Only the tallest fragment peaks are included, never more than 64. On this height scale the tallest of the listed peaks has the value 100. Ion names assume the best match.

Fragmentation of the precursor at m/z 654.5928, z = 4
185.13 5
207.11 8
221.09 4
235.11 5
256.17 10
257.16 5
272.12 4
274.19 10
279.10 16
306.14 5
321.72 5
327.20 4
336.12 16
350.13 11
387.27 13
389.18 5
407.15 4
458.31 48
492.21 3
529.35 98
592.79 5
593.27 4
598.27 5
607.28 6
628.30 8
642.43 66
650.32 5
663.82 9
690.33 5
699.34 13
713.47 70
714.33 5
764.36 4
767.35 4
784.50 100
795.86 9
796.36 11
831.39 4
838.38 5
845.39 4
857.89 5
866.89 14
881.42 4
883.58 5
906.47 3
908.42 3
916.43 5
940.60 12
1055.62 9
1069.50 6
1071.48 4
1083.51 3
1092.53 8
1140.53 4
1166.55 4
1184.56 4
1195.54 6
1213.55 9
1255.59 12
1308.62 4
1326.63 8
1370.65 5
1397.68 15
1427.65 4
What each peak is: int. LA = 185.13; int. AY-CO = 207.11; int. YG = 221.09; int. AY = 235.11; int. AAI = 256.17; y2-NH3 = 257.16; int. DGV = 272.12; y2 = 274.19; int. YD = 279.10; b3 = 306.14; y6²⁺ = 321.72; int. AAIA = 327.20; int. YDG = 336.12; int. YGE = 350.13; y3 = 387.27; int. AYDG = 407.15; y4 = 458.31; b5 = 492.21; y5 = 529.35; b12-H2O²⁺ = 598.27; b12²⁺ = 607.28; y6 = 642.43; b13²⁺ = 663.82; b14-H2O²⁺ = 690.33; b14²⁺ = 699.34; y7 = 713.47; y8 = 784.50; b16²⁺ = 838.38; b17-H2O²⁺ = 857.89; b17²⁺ = 866.89; y9 = 883.58; b18²⁺ = 916.43; y10 = 940.60; y11 = 1055.62; b10 = 1069.50; b12-H2O = 1195.54; b12 = 1213.55; b13-H2O = 1308.62; b13 = 1326.63; b14 = 1397.68
Match: AAYGETPHELGSLAYDGVAAIAALVR - very strong
Calculated mass: 2614.3391 Da
Explained intensity: 84%
Bond coverage: 16 of 25
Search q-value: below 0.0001
Protein match: Amino acid/amide ABC transporter substrate-binding protein, HAAT family (Pden_3957, A1B929)
Observed mass: 2614.342 Da

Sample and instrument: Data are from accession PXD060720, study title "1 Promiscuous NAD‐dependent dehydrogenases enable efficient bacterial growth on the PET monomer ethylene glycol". The sample originates from Paracoccus denitrificans SD1. Proteolysis was carried out with trypsin. The measurements used Orbitrap Exploris 480 as the mass spectrometer and HCD for fragmentation.